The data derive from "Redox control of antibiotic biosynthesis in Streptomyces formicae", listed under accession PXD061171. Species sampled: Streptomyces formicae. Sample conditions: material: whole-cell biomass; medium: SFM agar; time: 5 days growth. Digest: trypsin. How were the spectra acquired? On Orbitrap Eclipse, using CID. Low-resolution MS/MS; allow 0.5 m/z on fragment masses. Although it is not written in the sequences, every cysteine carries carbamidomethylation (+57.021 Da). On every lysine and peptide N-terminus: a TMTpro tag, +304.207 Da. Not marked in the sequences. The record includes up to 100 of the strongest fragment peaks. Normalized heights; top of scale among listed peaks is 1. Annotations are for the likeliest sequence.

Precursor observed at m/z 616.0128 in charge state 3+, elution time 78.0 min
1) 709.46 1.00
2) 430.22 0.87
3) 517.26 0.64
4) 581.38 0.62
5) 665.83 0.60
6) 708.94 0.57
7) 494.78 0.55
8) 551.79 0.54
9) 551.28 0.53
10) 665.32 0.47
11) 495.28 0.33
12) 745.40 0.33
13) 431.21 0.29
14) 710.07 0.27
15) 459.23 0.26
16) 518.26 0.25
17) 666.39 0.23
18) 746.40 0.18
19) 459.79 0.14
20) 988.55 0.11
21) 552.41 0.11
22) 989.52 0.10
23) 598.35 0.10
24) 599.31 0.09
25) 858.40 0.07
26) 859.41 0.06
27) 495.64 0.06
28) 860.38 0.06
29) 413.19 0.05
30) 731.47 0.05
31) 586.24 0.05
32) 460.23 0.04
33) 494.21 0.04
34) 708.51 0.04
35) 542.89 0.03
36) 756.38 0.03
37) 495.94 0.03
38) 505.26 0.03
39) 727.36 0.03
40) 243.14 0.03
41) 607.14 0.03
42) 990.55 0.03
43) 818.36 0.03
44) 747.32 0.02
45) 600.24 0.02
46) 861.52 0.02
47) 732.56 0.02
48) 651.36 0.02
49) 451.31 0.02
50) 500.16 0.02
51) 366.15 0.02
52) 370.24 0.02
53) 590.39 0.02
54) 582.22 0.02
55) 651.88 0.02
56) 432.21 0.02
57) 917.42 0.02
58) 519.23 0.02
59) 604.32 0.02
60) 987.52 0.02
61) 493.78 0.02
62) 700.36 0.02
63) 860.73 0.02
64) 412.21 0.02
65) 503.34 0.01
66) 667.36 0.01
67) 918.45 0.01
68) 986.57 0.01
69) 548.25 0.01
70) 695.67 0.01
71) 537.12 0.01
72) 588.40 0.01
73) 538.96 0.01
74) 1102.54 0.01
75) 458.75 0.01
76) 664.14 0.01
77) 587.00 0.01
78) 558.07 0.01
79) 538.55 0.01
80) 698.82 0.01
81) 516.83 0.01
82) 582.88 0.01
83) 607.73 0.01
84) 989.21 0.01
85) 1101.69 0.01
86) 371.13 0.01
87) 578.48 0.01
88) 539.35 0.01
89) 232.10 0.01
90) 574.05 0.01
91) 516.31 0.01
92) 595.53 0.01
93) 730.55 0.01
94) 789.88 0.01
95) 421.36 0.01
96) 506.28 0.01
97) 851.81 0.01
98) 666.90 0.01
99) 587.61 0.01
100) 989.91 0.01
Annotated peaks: 430.22 = y(4); 517.26 = y(5); 665.83 = b(10)++; 708.94 = b(11)++; 494.78 = b(7)++; 551.79 = b(8)++; 745.40 = y(7); 431.21 = y(4) M+1; 459.23 = b(6)++; 518.26 = y(5) M+1; 746.40 = y(7) M+1; 988.55 = b(7); 598.35 = y(6)-H2O; 858.40 = y(8); 413.19 = y(4)-NH3; 731.47 = b(4); 505.26 = b(2); 732.56 = b(4) M+1; 500.16 = y(5)-NH3; 506.28 = b(2) M+1
Suggested sequence: AEIIEGAIEVSPTGR
Confidence: 99%
Alternative assignments: none in contention
Modified residues: only the fixed ones
Formula: C74[13C]7H137N19[15N]2O27
Mass error: -0.1 ppm
Matched intensity: 51%
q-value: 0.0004
Protein match: Putative restriction endonuclease domain-containing protein (KY5_3333c, A0A291Q9G7)
Residues: 38-52
Organism: Streptomyces formicae
Measured neutral mass: 1845.017 Da
Residues whose order the peaks leave open: A1-E2, E5-G6, E9-V10, P12-R15